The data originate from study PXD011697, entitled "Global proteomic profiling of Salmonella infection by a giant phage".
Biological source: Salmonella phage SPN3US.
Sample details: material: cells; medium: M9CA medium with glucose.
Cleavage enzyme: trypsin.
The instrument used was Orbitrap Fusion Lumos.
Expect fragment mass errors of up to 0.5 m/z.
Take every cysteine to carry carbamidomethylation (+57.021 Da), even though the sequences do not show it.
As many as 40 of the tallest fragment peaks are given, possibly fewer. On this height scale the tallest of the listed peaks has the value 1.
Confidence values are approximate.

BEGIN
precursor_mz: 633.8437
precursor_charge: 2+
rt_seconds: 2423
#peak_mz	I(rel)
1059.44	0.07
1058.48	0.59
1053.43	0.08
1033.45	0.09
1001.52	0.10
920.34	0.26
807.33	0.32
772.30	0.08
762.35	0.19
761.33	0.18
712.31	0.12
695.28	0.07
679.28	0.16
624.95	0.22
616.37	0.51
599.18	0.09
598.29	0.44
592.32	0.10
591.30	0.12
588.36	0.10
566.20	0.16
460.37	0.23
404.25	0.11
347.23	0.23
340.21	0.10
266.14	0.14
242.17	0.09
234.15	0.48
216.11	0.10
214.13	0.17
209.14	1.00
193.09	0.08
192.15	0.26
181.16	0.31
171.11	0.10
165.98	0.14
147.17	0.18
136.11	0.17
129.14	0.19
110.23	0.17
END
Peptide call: AHGGENIQIISK [firm]
Modified residues: none; Calculated monoisotopic mass: 1265.6728 Da; Error: +0.0 ppm; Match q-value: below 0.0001; Residues the ladder does not order: G4-N6
Matched peaks:
- y1-H2O, 129.14
- y1, 147.17
- a2, 181.16
- b2, 209.14
- y2-H2O, 216.11
- y2, 234.15
- b3, 266.14
- b7++, 340.21
- y3, 347.23
- b8++, 404.25
- y4, 460.37
- b6, 566.20
- y5, 588.36
- y11++, 598.29
- p-H2O++, 624.95
- b7, 679.28
- b8, 807.33
- b9, 920.34
- y9, 1001.52
- b10, 1033.45
- y10, 1058.48
- y10 iso1, 1059.44